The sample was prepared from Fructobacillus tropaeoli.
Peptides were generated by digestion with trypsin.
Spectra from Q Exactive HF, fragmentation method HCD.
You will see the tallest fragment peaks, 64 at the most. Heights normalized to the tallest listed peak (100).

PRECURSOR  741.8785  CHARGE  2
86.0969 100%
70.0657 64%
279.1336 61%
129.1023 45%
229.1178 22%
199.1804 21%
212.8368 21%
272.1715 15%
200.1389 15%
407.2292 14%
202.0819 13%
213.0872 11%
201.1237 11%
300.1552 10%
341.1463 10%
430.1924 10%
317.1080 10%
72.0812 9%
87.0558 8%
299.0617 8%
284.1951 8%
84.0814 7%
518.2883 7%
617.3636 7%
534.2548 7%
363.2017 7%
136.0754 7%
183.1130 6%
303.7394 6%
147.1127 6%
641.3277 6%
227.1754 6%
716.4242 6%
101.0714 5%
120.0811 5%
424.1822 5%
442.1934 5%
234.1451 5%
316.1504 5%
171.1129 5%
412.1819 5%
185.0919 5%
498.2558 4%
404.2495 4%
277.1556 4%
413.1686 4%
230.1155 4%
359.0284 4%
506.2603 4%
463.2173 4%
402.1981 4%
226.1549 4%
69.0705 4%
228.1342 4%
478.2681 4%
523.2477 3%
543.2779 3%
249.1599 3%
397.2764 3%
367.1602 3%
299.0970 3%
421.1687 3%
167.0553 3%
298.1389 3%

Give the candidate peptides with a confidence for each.
IDSNLGEIYAKPY
Estimated confidence: near certain
Other candidates: none

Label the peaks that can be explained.
- 279.13: y2
- 407.23: y3
- 478.27: y4
- 641.33: y5
- 229.12: b2
- 316.15: b3
- 430.19: b4
- 543.28: b5
- 298.14: b3-H2O
- 412.18: b4-H2O
- 413.17: b4-NH3
- 201.12: a2
- 402.20: a4
- 171.11: int LG
- 200.14: int AK
- 202.08: int SN
- 226.15: int KP
- 228.13: int NL
- 249.16: int IY-CO
- 277.16: int IY
- 299.10: int DSN-H2O
- 300.16: int LGE
- 317.11: int DSN
- 363.20: int YAK
- 463.22: int GEIY
- 70.07: Imm-P
- 84.08: Imm-K-NH3
- 86.10: Imm-L/I
- 87.06: Imm-N
- 136.08: Imm-Y

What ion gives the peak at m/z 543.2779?
m/z: 543.2779 | Ion: b5 | Description: the first 5 residues (IDSNL), charge 1+

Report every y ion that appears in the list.
y2, y3, y4 and y5.

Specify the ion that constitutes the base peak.
Peak at m/z 86.0969, assigned Imm-L/I: the immonium ion of leucine or isoleucine.